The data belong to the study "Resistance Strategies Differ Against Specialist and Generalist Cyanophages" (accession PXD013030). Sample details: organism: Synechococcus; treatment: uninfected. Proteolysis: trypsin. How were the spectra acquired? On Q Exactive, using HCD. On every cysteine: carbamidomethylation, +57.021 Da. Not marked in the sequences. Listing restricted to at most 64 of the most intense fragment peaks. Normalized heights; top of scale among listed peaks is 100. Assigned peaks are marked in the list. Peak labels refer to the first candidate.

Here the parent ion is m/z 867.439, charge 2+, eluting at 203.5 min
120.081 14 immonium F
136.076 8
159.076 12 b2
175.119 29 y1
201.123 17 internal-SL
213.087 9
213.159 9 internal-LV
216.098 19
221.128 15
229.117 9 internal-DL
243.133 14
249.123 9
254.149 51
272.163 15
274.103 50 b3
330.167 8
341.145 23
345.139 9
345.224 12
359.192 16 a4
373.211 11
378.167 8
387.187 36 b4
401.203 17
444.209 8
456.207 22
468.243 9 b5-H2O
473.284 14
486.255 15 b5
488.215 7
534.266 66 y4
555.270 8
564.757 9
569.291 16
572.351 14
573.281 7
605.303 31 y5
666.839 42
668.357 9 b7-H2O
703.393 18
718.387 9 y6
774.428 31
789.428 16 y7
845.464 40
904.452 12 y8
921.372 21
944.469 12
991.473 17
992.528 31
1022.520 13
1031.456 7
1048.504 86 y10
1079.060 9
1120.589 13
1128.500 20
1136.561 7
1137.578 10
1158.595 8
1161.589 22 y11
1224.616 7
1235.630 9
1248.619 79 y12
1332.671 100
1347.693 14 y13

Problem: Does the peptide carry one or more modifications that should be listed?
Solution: No, none.

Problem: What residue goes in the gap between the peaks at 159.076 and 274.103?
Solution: They sit 115.027 apart, and that matches aspartate (D) (residue mass 115.027).

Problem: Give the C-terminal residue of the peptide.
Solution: Residue: arginine (R).

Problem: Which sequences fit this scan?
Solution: SADLVSLGSDALAPFDR (firm)

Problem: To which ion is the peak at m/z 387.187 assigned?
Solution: The ion b4 gives the peak at m/z 387.187; it corresponds to the first 4 residues (SADL), charge 1+.